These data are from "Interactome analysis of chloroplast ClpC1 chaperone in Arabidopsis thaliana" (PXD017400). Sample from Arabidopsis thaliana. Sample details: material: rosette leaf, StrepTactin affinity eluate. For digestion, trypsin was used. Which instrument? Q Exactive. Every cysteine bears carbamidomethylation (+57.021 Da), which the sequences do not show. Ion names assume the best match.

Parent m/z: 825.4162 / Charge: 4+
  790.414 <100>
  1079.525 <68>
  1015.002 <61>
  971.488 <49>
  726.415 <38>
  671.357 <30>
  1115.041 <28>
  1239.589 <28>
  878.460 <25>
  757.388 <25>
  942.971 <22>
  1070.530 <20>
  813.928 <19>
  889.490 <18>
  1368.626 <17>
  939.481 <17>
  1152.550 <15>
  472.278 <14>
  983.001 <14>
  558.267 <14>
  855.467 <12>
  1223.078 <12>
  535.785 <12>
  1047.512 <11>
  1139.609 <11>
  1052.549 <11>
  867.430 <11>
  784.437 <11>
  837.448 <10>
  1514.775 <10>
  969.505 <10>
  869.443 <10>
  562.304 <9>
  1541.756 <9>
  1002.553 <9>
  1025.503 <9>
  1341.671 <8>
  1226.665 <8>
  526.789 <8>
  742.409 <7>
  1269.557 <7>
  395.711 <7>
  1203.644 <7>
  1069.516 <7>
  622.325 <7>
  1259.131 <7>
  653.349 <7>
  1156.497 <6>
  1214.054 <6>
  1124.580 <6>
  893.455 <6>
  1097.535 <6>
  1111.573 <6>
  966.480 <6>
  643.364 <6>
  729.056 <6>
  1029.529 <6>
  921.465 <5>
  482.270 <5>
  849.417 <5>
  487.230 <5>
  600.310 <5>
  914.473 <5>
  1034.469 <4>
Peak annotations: 622.325 -> y6, 790.414 -> y8 +PA, 395.711 -> y8(2+), 889.490 -> y9 +V, 1002.553 -> y10 +L, 1139.609 -> y11 +H, 1226.665 -> y12 +S, 1341.671 -> y13 +D, 757.388 -> y15(2+) +TA, 813.928 -> y16(2+) +L, 878.460 -> y17(2+) +E, 942.971 -> y18(2+) +E, 971.488 -> y19(2+) +G, 1015.002 -> y20(2+) +S, 1079.525 -> y21(2+) +E, 1115.041 -> y22(2+) +A, 914.473 -> y27(3+), 558.267 -> b7, 671.357 -> b8 +I, 784.437 -> b9 +L, 855.467 -> b10 +A, 969.505 -> b11 +N, 726.415 -> y8-CH4SO, 869.443 -> y17-H2O(2+), 939.481 -> y19-CH4SO(2+), 983.001 -> y20-CH4SO(2+), 1070.530 -> y21-H2O(2+), 1214.054 -> y24-NH3(2+), 653.349 -> b8-H2O, 1052.549 -> b12-H2O, 1124.580 -> b13-NH3, 643.364 -> a8
Sequences that fit:
1. LAGGAGMILANTAESGEELTADSHLVPATM(+15.99)VGAK, 99%
Mods: oxidation on M30
Precursor error: +4.1 ppm
Share of listed intensity explained: 71%
Bond coverage: 20 of 33
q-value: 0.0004
Precursor neutral mass: 3297.636 Da